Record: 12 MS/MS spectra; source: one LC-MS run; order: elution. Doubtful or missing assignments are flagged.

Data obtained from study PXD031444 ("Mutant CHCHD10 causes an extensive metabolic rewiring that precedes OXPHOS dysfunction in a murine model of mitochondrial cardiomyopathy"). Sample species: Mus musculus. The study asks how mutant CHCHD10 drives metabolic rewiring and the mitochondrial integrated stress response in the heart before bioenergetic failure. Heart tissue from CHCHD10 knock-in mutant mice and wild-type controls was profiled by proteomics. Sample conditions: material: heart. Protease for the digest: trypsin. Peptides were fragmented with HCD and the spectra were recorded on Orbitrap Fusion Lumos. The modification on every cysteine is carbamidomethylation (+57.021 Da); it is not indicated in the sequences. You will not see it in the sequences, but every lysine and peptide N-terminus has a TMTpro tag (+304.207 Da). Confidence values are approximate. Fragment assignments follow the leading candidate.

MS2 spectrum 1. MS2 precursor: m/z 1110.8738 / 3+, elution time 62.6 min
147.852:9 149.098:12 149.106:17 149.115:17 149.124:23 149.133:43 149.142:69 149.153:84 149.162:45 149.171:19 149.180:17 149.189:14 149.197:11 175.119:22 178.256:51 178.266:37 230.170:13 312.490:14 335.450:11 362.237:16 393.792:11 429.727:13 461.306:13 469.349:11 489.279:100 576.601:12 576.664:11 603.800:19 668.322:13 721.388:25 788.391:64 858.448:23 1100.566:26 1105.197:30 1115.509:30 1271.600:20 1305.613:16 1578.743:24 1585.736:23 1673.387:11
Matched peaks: 175.119 y1 +R, 489.279 y4 +VTN, 788.391 y7 +SPD, 603.800 y10(2+) +FRD, 668.322 y11(2+) +E, 1115.509 y19(2+), 362.237 b1 +G, 461.306 b2 +V, 721.388 b4 +ME, 858.448 b5 +H, 429.727 b5(2+), 1100.566 b7 +LE, 1271.600 b19(2+)
Possible identities: {"GVMEHLEHQAQGFPEEFRDSPDVTNR at M+1": "90%"}

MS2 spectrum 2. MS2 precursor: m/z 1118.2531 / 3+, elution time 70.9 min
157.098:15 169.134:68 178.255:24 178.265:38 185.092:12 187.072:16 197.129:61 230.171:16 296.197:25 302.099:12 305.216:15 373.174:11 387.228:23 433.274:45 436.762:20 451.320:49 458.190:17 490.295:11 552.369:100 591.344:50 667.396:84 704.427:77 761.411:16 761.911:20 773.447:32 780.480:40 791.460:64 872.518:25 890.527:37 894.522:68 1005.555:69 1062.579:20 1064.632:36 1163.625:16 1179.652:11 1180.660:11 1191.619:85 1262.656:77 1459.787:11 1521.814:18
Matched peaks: 451.320 y1 +K, 552.369 y2 +T, 667.396 y3 +D, 780.480 y4 +L, 894.522 y5 +N, 1064.632 y7 +GL, 1179.652 y8 +D, 1521.814 y12, 761.411 y12(2+), 433.274 b1 +Q, 490.295 b2 +G, 591.344 b3 +T, 704.427 b4 +L, 791.460 b5 +S, 890.527 b6 +V, 1005.555 b7 +D, 1062.579 b8 +G, 1191.619 b9 +E, 1262.656 b10 +A, 773.447 b5-H2O, 872.518 b6-H2O, 1163.625 a9, 157.098 internal VG, 169.134 internal PV-CO, 185.092 internal SP, 187.072 internal GE, 197.129 internal PV, 296.197 internal PVV, 302.099 internal DGE, 373.174 internal VGES, 458.190 internal PSGTD, 305.216 cleaved tag, 761.911 y12(2+) M+1, 1180.660 y8 M+1
Possible identities: {"QGTLSVDGEAPVVGESPSGTDGLNLDTK at M+1": "99%"}

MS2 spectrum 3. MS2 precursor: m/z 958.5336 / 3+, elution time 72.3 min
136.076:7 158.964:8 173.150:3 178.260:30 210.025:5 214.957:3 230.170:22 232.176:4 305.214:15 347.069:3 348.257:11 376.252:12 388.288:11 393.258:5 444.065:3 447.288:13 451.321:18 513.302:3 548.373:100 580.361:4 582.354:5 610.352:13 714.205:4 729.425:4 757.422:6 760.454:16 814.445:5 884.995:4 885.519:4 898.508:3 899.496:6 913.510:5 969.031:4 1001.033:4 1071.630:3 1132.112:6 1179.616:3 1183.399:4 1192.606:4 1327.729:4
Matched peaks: 451.321 y1 +K, 548.373 y2 +P, 760.454 y4 +PD, 1132.112 y15(2+), 376.252 b1 +A, 447.288 b2 +A, 610.352 b3 +Y, 757.422 b4 +F, 814.445 b5 +G, 913.510 b6 +V, 898.508 b11(2+), 348.257 a1, 582.354 a3, 729.425 a4, 885.519 a6, 136.076 imm(Y), 305.214 cleaved tag
Possible identities: {"AAYFGVYDTAKGM(ox)LPDPK at M+1": "99%"}

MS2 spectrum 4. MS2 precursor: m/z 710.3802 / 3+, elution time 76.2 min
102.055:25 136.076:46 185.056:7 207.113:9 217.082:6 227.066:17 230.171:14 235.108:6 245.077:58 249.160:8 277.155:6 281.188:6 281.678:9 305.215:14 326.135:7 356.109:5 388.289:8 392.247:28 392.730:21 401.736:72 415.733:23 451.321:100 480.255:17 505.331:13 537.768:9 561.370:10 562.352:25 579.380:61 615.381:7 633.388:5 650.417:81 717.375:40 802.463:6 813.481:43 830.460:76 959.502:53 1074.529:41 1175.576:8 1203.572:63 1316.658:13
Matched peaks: 451.321 y1 +K, 579.380 y2 +Q, 650.417 y3 +A, 813.481 y4 +Y, 392.247 b1 +S, 505.331 b2 +I, 717.375 b4 +D(-h2o)D, 830.460 b5 +L, 959.502 b6 +E, 1074.529 b7 +D, 1203.572 b8 +E, 1316.658 b9 +L, 561.370 y2-H2O, 562.352 y2-NH3, 281.678 y2-NH3(2+), 633.388 y3-NH3, 802.463 a5, 1175.576 a8, 207.113 internal YA-CO, 217.082 internal ED-CO, 227.066 internal ED-H2O, 235.108 internal YA, 245.077 internal ED, 249.160 internal LY-CO, 277.155 internal LY, 326.135 internal ID(-h2o)D, 102.055 imm(E), 136.076 imm(Y), 305.215 cleaved tag
Possible identities: {"SID(-h2o)DLEDELYAQK": "45%", "SIDD(-h2o)LEDELYAQK": "45%"}
Same sequence; the site is what is uncertain.

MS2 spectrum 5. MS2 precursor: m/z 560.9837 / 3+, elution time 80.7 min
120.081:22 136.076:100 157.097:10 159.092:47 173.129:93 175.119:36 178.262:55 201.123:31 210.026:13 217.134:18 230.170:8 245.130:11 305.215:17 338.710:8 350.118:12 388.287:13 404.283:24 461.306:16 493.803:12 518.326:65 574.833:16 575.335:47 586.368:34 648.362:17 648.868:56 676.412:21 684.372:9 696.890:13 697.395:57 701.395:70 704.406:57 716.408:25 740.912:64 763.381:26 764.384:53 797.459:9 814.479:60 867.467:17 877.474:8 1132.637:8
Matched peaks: 175.119 y1 +R, 586.368 y5, 701.395 y6 +N(deam), 814.479 y7 +L, 404.283 b1 +V, 518.326 b2 +N, 704.406 b3 +W, 867.467 b4 +Y, 684.372 y6-NH3, 797.459 y7-NH3, 676.412 a3, 136.076 imm(Y), 159.092 imm(W), 305.215 cleaved tag
Possible identities: {"VNWYLN(deam)GQLIR": "98%"}

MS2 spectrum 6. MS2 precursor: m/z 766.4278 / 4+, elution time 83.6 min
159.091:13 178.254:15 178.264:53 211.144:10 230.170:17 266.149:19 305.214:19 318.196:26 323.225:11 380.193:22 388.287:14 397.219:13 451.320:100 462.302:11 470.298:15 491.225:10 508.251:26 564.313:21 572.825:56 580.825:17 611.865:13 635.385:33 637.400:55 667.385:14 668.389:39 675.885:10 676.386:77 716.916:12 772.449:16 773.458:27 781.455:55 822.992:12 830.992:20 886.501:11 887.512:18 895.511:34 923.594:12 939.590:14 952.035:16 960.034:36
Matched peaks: none made
Possible identities: no peptide assigned

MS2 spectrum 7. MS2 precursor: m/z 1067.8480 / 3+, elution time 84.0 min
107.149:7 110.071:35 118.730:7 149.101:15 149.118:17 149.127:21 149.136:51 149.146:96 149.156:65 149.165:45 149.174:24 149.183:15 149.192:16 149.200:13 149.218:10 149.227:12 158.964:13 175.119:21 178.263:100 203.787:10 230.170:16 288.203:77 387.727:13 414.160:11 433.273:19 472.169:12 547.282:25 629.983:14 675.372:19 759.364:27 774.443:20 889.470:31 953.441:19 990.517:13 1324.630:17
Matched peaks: 175.119 y1 +R, 288.203 y2 +I, 547.282 y5 +SGD, 759.364 y7 +PD, 953.441 y9 +GH, 433.273 b1 +Q, 675.372 b3 +NQ, 774.443 b4 +V, 889.470 b5 +D, 990.517 b6 +T, 472.169 internal PDSGD, 110.071 imm(H)
Possible identities: {"QNQVDTLTDMAAHFEEIGHPDSGDIR at M+1": "90%"}

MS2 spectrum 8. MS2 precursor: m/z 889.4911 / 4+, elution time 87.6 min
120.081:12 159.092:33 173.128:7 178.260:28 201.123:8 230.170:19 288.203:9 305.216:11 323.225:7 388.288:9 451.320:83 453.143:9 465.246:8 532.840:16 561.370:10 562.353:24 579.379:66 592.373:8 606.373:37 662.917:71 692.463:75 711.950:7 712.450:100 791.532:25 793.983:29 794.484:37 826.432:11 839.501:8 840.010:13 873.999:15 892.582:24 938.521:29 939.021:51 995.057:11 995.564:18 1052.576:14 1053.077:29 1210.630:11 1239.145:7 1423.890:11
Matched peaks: 451.320 y1 +K, 579.379 y2 +Q, 692.463 y3 +L, 791.532 y4 +V, 892.582 y5 +T, 532.840 b4(2+), 606.373 b5(2+) +F, 662.917 b6(2+) +L, 1423.890 b7 +V, 712.450 b7(2+), 793.983 b8(2+) +Y, 873.999 b9(2+) +C, 938.521 b10(2+) +E, 995.057 b11(2+) +I, 1052.576 b12(2+) +D, 561.370 y2-H2O, 562.353 y2-NH3, 173.128 internal TV-CO, 201.123 internal TV, 453.143 internal YCE, 120.081 imm(F), 159.092 imm(W), 305.216 cleaved tag, 794.484 b8(2+) M+1, 939.021 b10(2+) M+1, 995.564 b11(2+) M+1, 1053.077 b12(2+) M+1
Possible identities: {"AKQQFLVYCEIDGSGNGWTVLQK at M+1": "70%", "AKQQFLVYCEIDGSGN(deam)GWTVLQK": "30%"}
The 1 Da shift has two readings: isotope or deamidation.

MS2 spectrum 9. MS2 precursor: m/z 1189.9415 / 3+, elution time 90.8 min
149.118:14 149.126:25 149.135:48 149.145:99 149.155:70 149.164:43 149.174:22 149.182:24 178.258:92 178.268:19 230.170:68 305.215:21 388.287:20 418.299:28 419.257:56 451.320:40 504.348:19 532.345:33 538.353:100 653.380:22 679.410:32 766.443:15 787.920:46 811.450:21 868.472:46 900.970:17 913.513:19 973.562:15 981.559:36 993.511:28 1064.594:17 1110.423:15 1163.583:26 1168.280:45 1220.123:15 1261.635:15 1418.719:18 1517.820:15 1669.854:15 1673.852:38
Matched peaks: 451.320 y1 +K, 538.353 y2 +S, 653.380 y3 +D, 811.450 y5 +GT, 868.472 y6 +G, 981.559 y7 +L, 419.257 b1 +N, 532.345 b2 +I, 679.410 b3 +F, 766.443 b4 +S, 913.513 b5 +F, 787.920 b10(2+), 900.970 b12(2+) +PE, 993.511 b14(2+) +GQ, 1163.583 b18(2+), 1220.123 b19(2+) +L, 1064.594 y8-CH4SO, 1517.820 y13-CH4SO, 504.348 a2, 1168.280 prec-CH4SO(3+), 305.215 cleaved tag
Possible identities: {"NIFSFYLNRDPEGQPGGELM(ox)LGGTDSK at M+1": "95%"}

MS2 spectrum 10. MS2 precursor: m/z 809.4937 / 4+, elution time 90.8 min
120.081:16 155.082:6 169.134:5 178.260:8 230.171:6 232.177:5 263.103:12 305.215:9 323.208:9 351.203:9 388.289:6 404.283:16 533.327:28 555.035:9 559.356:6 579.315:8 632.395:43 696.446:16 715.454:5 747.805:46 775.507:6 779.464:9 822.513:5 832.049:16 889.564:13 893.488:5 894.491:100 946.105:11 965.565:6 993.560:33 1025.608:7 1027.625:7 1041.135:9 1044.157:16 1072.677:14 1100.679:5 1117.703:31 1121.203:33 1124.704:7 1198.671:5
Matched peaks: 822.513 y4, 1117.703 y7 +PVV, 559.356 y7(2+), 775.507 y8(2+) +K, 832.049 y9(2+) +L, 555.035 y9(3+), 889.564 y10(2+) +D, 946.105 y11(2+) +L, 1044.157 y13(2+) +PV, 696.446 y13(3+), 1072.677 y14(2+) +G, 715.454 y14(3+), 1121.203 y15(2+) +P, 747.805 y15(3+), 404.283 b1 +V, 533.327 b2 +E, 632.395 b3 +V, 779.464 b4 +F, 894.491 b5 +D, 993.560 b6 +V, 1100.679 y7-NH3, 965.565 a6, 155.082 internal PG, 263.103 internal FD, 351.203 internal VPGP, 579.315 internal PGPVLD, 120.081 imm(F), 305.215 cleaved tag
Possible identities: {"VEVFDVPGPVLDLKPVVTNRK at M+1": "99%"}

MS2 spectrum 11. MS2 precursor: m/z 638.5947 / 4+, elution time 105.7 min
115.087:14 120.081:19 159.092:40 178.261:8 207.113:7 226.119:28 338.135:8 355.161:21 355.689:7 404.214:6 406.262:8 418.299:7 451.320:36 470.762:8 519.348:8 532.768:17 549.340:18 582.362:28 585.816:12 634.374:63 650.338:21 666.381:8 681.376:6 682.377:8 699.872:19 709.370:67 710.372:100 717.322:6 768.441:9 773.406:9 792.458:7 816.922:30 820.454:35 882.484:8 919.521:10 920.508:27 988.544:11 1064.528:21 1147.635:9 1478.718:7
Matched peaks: none made
Possible identities: no confident match

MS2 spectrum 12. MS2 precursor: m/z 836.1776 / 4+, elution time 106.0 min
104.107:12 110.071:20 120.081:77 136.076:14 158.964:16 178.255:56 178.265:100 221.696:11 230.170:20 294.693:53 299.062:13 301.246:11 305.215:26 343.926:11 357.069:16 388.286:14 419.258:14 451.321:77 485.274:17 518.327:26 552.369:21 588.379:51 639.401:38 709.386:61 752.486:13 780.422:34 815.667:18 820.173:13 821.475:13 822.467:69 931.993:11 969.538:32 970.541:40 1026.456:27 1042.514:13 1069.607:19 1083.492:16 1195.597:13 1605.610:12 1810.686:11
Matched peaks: 451.321 y1 +K, 588.379 y2 +H, 294.693 y2(2+), 419.258 b1 +N, 518.327 b2 +V, 780.422 b4 +FD, 1042.514 b6 +FD, 1026.456 b14(2+), 110.071 imm(H), 120.081 imm(F), 136.076 imm(Y), 305.215 cleaved tag
Possible identities: {"NVFDFDSYNNDMREILM(ox)NTLHK at M+1": "75%", "NVFDFDSYN(deam)NDMREILM(ox)NTLHK": "5%", "NVFDFDSYNN(deam)DMREILM(ox)NTLHK": "5%"}
The 1 Da shift has two readings: isotope or deamidation.